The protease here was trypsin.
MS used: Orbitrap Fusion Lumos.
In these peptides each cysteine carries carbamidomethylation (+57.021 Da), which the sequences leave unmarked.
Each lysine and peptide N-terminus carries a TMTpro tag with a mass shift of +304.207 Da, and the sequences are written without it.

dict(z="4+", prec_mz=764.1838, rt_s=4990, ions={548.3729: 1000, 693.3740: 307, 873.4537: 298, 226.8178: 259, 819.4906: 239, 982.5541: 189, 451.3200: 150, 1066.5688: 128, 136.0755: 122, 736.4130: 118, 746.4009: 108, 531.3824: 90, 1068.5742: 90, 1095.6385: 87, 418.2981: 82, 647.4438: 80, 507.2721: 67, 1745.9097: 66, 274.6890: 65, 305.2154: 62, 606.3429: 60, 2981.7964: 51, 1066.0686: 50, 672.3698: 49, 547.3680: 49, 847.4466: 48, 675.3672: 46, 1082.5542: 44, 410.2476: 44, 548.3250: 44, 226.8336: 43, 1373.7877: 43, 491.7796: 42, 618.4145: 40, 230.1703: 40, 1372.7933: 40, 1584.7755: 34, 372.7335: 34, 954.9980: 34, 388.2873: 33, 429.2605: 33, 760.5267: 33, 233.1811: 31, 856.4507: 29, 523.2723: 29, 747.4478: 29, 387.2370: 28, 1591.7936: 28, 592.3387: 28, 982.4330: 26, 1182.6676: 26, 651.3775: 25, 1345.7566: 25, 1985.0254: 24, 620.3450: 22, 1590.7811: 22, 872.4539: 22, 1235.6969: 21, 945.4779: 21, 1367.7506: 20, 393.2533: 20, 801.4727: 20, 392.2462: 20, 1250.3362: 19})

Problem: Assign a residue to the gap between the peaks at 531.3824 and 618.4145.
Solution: The interval measures 87.0321 and matches serine (S), residue mass 87.0320.

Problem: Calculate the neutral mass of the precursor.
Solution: Applying (m/z − 1.00728) × 4 yields 3052.706 Da.

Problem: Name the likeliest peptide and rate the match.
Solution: IISSGGYISANTGNAVDANAILVPK (99%)

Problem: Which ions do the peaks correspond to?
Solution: 136.08 imm(Y), 274.69 y2++, 305.22 whole tag, 418.30 b1+, 451.32 y1+, 531.38 b2+, 548.37 y2+, 618.41 b3+, 647.44 y3+, 760.53 y4+, 801.47 b6-H2O+, 819.49 b6+, 982.55 b7+, 1095.64 b8+, 1182.67 b9+, 1235.70 b10-H2O+, 1367.75 b11+